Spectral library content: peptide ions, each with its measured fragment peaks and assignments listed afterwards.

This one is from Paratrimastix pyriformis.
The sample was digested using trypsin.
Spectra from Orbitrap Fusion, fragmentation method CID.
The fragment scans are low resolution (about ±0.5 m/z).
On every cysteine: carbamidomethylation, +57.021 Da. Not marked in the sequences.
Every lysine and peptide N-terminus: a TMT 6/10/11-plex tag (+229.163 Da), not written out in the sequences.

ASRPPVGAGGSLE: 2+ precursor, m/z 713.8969
230.2=91
273.4=60 a1
301.3=86 b1
312.8=83
388.2=66
396.8=53
405.2=126 y4
419.2=67
425.3=90
439.3=100
447.8=52
469.3=65
474.8=59
483.3=63
502.4=325
503.3=86
511.8=76
527.3=146 b3-NH3
531.7=101
540.2=135
544.4=322 b3
561.4=87
568.8=58
569.8=308
574.9=131
583.8=975
584.7=81
590.3=73 y7
617.4=74
625.2=59
626.3=761
631.4=140
640.3=999
641.2=82
649.4=468
689.8=76
691.0=84
692.8=100
696.0=118
698.9=143
704.9=837 precursor-H2O++
792.5=51
809.6=76 a6
820.6=298 b6-NH3
837.6=136 b6
865.5=52 y10-H2O
877.6=108 b7-NH3
883.6=719 y10
894.6=59 b7
948.5=123
965.7=103 b8
1005.6=50 b9-NH3
1022.8=73 b9
1039.6=88 y11
1126.8=297
1131.7=51
1149.7=54 b11-NH3
1166.9=146 b11
1197.7=191
1251.8=82 a12
1268.8=531
1269.9=583
1271.8=159
1272.8=237
Confidence: confident, 99%

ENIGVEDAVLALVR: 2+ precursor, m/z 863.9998
331.2=42 a1
359.2=158 b1
387.4=22 y3
436.2=21
445.3=55 a2
456.1=19
458.3=36 y4
468.3=23
472.5=21
473.3=317 b2
474.2=22 b2 isotope
493.8=52
529.3=188
554.3=19
558.3=209 a3
571.4=74
578.8=195
586.3=225 b3
635.3=77
643.4=207 b4
670.6=86 y6
714.4=52 a5
741.6=999 y7
742.6=230
743.4=21
833.3=24
841.7=21
843.0=45
852.4=20
855.3=487 precursor-H2O++
856.7=176 y8
871.5=75 b6
889.3=22
969.4=24
985.5=224 y9
986.5=808 b7
988.3=29
1057.6=133 b8
1058.3=29
1059.1=21
1084.7=112 y10
1141.9=641 y11
1156.7=207 b9
1158.0=22
1254.9=147 y12
1255.9=21 y12 isotope
1269.8=117 b10
1334.8=19
1340.8=140 b11
1351.9=26 y13-NH3
1368.9=268 y13
1369.8=25 y13 isotope
1370.8=24
1454.0=86 b12
1455.1=18 b12 isotope
1479.9=21
1497.9=42
1551.9=34
1553.0=61 b13
1569.0=170
1570.0=212
1571.0=29
1572.0=48
1573.0=102
Confidence: confident, 99%